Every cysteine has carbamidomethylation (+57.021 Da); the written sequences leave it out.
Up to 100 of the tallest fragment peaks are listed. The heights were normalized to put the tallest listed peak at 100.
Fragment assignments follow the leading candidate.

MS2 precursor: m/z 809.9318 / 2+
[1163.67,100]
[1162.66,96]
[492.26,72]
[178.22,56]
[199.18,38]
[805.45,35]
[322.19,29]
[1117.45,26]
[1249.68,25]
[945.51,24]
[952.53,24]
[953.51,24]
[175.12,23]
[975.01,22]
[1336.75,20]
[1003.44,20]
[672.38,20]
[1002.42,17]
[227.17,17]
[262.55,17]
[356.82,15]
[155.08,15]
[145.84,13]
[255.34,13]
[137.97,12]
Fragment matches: 175.12 -> y1+ | 492.26 -> y4+ | 805.45 -> y7+ | 952.53 -> y8+ | 1162.66 -> y10+ | 1249.68 -> y11+ | 1336.75 -> y12+ | 1163.67 -> y10+ 13C
Leading candidate: AGPGSSPLFSLLPGYR
Match confidence: high, 90%
Mass error: -1.5 ppm
Matched intensity: 51%
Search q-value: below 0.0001
Source protein: Nonsense-mediated mRNA decay factor SMG9 (SMG9, Q9H0W8)
Residues: 446-461
Observed mass: 1617.849 Da
Stretches of unproven order: A1-G4, P7-L8, S10-L12, P13-Y15

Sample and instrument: The sample originates from Homo sapiens. Conditions of this sample: material: retinal pigment epithelium, organelle-enriched fraction; clinical group: early AMD (Minnesota Grading System stage 2). The proteins had been digested by trypsin. The experiment used Orbitrap Fusion Lumos as its mass spectrometer.